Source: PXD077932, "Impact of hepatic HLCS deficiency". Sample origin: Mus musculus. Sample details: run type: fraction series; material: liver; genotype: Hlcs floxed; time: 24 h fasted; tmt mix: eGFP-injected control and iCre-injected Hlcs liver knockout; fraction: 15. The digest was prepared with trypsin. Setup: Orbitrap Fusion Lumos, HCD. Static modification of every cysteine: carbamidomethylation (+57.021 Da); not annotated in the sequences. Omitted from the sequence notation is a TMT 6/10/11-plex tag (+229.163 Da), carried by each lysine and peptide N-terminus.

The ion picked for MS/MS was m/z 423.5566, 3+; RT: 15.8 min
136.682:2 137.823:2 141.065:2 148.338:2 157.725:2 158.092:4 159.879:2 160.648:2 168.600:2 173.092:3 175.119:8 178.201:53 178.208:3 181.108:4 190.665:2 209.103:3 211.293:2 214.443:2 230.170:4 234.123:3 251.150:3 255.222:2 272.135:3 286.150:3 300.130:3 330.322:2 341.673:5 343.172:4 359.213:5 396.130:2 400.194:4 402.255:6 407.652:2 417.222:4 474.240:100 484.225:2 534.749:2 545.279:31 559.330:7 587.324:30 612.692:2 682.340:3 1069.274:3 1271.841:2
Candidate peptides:
1. EDIHAGGGGAR [99%]
Monoisotopic mass: 1267.6472 Da | Precursor mass error: +0.6 ppm | Matched intensity: 66% | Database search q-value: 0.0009 | Protein: Heterogeneous nuclear ribonucleoprotein A0 (Hnrnpa0, Q9CX86) | Location: 177-187 | Species: Mus musculus
Annotated peaks:
158.09 → y1-17
175.12 → y1
181.11 → HA-28 internal
209.10 → HA internal
230.17 → whole tag
251.15 → IH internal
286.15 → y3-17
341.67 → y8^2
343.17 → y4-17
359.21 → b1
400.19 → y5-17
417.22 → y5
474.24 → b2
545.28 → y7
559.33 → a3
587.32 → b3
682.34 → y8